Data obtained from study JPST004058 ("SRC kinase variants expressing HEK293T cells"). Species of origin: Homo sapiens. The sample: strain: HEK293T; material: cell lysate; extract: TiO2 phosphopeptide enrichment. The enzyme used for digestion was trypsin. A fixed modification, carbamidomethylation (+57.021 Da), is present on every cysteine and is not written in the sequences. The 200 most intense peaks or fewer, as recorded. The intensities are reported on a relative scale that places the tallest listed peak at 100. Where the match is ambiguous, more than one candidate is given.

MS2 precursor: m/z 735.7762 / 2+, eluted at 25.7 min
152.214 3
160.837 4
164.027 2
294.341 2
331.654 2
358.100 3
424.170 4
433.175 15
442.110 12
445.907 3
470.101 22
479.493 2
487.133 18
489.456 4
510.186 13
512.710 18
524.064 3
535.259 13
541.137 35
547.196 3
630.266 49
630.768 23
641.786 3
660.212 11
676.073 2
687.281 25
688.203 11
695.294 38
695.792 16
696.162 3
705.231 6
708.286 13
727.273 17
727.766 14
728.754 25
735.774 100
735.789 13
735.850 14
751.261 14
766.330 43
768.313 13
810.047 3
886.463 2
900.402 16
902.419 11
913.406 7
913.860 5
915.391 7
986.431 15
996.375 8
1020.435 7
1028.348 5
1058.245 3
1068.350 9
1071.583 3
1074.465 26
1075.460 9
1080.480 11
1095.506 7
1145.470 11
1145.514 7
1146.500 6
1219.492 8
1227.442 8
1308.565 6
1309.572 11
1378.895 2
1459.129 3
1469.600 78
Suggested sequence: QDY[Phospho]AFACEQMK
Conf.: 0.99
Elemental formula: C59H88N15O23PS2 | Matched intensity: 24% | Precursor neutral mass: 1469.538 Da
Ions assigned:
b3-NH3	470.10
b3	487.13
y4	535.26
b4-NH3	541.14
b5-NH3	688.20
y5	695.29
b5	705.23
p-NH3++	727.27
y6	766.33
y7	913.41
y9	1227.44